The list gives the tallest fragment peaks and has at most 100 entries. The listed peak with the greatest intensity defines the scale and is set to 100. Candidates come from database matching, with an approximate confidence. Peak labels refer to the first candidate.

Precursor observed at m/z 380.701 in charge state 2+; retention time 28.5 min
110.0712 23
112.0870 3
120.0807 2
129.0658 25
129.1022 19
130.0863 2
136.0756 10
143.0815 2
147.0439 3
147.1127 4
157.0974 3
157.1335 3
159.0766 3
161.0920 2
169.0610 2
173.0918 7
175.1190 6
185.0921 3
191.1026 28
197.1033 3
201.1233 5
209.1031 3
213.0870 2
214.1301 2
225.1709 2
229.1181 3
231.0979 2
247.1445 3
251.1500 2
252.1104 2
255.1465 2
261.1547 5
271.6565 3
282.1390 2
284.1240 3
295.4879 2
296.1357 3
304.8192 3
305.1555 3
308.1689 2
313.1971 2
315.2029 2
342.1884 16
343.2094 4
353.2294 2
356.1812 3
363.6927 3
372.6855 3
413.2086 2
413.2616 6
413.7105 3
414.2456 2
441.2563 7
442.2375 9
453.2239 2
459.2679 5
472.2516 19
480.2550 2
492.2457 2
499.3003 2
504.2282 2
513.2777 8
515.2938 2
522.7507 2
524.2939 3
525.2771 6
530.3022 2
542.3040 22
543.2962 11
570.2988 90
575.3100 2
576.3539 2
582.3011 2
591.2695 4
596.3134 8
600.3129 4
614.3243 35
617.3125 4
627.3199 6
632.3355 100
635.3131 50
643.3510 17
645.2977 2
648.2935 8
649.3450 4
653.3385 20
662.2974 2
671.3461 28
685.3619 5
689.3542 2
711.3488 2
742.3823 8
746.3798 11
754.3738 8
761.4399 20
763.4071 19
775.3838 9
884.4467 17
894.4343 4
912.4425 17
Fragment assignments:
mz,ion
112.0870,imm R-NH3
129.0658,b2
173.0918,y2-H2O
191.1026,y2
201.1233,internal VE-CO
213.0870,internal ET-H2O
214.1301,internal GR
229.1181,internal VE
231.0979,internal ET
313.1971,internal GRV
342.1884,b4
413.2616,a5
441.2563,b5
442.2375,internal GRVE
542.3040,a6
570.2988,b6
575.3100,y5
614.3243,y6-H2O
632.3355,y6
643.3510,a7
653.3385,b7-H2O
671.3461,b7
685.3619,y7-H2O
Top hit: GAGRVETA (0.99)
Modifications: none | Elemental formula: C30H53N11O12 | Calculated mass: 759.3875 Da | Matched intensity: 50% | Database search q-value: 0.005 | Specificity: one end was not made by the enzyme

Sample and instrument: Peptides were generated by digestion with trypsin. Spectra were acquired on Orbitrap Exploris 480.